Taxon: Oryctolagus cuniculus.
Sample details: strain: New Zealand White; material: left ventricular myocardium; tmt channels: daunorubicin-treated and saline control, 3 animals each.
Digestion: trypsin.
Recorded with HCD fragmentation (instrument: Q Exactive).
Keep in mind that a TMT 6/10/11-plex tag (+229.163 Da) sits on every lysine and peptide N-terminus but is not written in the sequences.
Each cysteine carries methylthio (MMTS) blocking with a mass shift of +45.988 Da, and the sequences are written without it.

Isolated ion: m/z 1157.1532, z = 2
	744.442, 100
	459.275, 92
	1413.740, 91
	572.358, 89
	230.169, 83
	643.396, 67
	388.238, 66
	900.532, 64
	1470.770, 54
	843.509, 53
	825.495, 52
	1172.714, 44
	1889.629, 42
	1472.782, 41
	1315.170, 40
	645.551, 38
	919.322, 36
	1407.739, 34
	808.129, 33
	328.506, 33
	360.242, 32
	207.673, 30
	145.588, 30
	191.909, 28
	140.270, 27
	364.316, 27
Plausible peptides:
1. ASALATVGPPTELITSEVTAR: 0.90
Elemental formula: C98[13C]4H174N25[15N]O34
Calculated mass: 2312.2790 Da
Error: +5.5 ppm
From protein: Collagen alpha-1(XIV) chain (COL14A1, G1T933)
Fragment matches: 1413.74 y13 | 1470.77 y14 | 388.24 b2 | 459.28 b3 | 572.36 b4 | 643.40 b5 | 744.44 b6 | 843.51 b7 | 900.53 b8 | 825.50 b7-H2O | 360.24 a2 | 230.17 cleaved tag